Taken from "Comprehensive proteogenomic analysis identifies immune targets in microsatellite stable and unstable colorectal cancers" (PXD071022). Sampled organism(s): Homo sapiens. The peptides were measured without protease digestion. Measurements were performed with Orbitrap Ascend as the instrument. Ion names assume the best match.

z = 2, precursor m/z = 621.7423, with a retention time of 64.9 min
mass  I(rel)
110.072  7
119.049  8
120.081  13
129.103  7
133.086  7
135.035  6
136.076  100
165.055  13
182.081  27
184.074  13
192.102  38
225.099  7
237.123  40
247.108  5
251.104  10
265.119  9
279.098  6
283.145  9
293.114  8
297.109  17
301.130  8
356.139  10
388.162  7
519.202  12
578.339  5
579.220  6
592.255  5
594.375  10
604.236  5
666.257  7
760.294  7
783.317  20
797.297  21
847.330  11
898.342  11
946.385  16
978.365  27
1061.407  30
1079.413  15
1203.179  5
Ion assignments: immonium Y = 136.076; a2 = 237.123; b8 = 1061.407; y1 = 182.081; y7 = 978.365; b6 = 783.317; y2 = 297.109; b7 = 946.385; y8 = 1079.413; int MSHY = 519.202; y6 = 847.330; int MSH = 356.139; b2 = 265.119; int HY = 301.130; int SH = 225.099; int SHY = 388.162; y5 = 760.294; immonium H = 110.072; int HYYD = 579.220; y2-H2O = 279.098; b2-H2O = 247.108
Suggested sequence: YTMSHYYDY, 99%
Mods: none
Formula: C58H71N11O18S
Calculated mass: 1241.4699 Da
Precursor mass error: +0.1 ppm
Explained intensity: 66%
Bonds covered: 7 of 8
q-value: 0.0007
Protein match: Integrin beta-1 (ITGB1, P05556)
Measured neutral mass: 1241.470 Da
Residues the ladder does not order: H5-Y6